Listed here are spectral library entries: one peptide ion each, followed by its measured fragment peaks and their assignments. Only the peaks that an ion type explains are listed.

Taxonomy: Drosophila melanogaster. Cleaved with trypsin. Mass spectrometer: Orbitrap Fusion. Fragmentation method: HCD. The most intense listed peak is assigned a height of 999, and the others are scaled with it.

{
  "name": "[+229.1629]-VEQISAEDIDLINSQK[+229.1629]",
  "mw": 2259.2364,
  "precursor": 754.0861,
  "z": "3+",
  "moz": [159.076,201.087,201.123,229.118,230.170,245.077,288.119,301.243,316.114,329.238,344.145,376.275,403.146,458.281,487.307,504.334,558.344,586.339,591.366,671.429,687.399,688.381,699.424,705.409,768.445,786.456,801.465,818.493,839.482,857.493,931.577,986.535,1029.577,1046.604,1101.562,1329.673,1330.676],
  "height": [84,87,227,169,475,112,73,63,138,145,115,612,168,236,108,330,76,766,551,136,83,312,722,999,176,484,107,298,95,330,74,272,61,100,711,358,420],
  "label": ["internal-SA","internal-AE","internal-IS","internal-DI","cleaved tag","internal-ED","internal-SAE","a1","internal-AED","b1","internal-DID","y1","internal-SAED","b2","y2-NH3","y2","a3","b3","y3","a4","y4-H2O","y4-NH3","b4","y4","b5-H2O","b5","y5-NH3","y5","b6-H2O","b6","y6","b7","y7-NH3","y7","b8","b10","b10 13C"]
}
Reliability: confident, 99%

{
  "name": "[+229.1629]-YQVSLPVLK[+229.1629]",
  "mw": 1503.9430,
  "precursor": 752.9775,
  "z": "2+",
  "moz": [230.170,365.238,376.275,393.233,489.359,493.297,521.292,592.365,620.360,685.480,689.382,707.392,792.481,798.564,802.466,820.476,885.597,984.665,1016.597,1112.723],
  "height": [818,158,607,311,314,100,536,131,297,999,121,631,148,131,164,443,245,122,116,66],
  "label": ["cleaved tag","a1","y1","b1","y2","a2","b2","a3","b3","y4","b4-H2O","b4","a5","y5","b5-H2O","b5","y6","y7","b7","y8"]
}
Reliability: confident, 99%

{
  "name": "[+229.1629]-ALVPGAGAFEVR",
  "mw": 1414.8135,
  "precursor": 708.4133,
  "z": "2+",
  "moz": [120.081,158.093,175.119,230.170,257.161,273.212,274.187,277.118,283.140,301.207,354.177,386.297,414.291,485.366,501.246,513.360,667.435,678.358,738.473,795.495,806.417,866.532,886.444,903.470,1002.539,1115.623,1142.644],
  "height": [91,54,273,368,71,206,432,50,74,591,87,200,999,173,55,713,54,36,35,86,66,118,98,814,135,112,40],
  "label": ["imm F","y1-NH3","y1","cleaved tag","y2-NH3","a1","y2","internal-FE","internal-PGAG","b1","internal-PGAGA","a2","b2","a3","internal-PGAGAF","b3","b5","y6","b6","b7","y8","b8","y9-NH3","y9","y10","y11","b10"]
}
Reliability: confident, 99%

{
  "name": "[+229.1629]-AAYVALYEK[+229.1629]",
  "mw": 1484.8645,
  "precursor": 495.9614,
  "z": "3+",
  "moz": [136.076,230.170,244.157,249.159,265.118,273.212,277.154,293.113,301.207,334.694,344.249,359.249,372.244,376.275,487.307,505.318,507.311,535.307,606.380,634.375,650.370,668.381,677.417,705.412,781.465,790.501,818.497,852.502],
  "height": [569,207,18,61,67,30,13,27,95,12,43,13,324,596,125,794,138,977,124,960,22,693,63,999,115,25,146,42],
  "label": ["imm Y","cleaved tag","y2-H2O^2","internal-LY-CO","internal-YE-CO","a1","internal-LY","internal-YE","b1","y3^2","a2","y1-NH3","b2","y1","y2-H2O","y2","a3","b3","a4","b4","y3-H2O","y3","a5","b5","y4","a6","b6","y5"]
}
Reliability: confident, 99%

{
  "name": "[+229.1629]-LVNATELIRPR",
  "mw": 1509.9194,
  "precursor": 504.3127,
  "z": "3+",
  "moz": [175.119,230.170,255.145,272.171,315.259,327.724,343.254,411.246,428.272,442.322,498.310,498.642,524.330,535.309,541.356,556.365,584.843,599.407,627.403,637.414,654.440,710.440,728.452,766.456,783.483,857.492,867.504,884.531,938.541,970.577,1052.583,1069.610],
  "height": [232,404,169,428,165,387,492,263,84,545,100,101,527,136,138,999,310,153,521,453,169,172,212,387,156,382,199,133,90,99,131,113],
  "label": ["y1","cleaved tag","y2-NH3","y2","a1","y5^2","b1","y3-NH3","y3","b2","precursor-H2O^3","precursor-NH3^3","y4-NH3","y9^2","y4","b3","y10^2","a4","b4","y5-NH3","y5","b5-H2O","b5","y6-NH3","y6","b6","y7-NH3","y7","y8-NH3","b7","y9-NH3","y9"]
}
Reliability: confident, 99%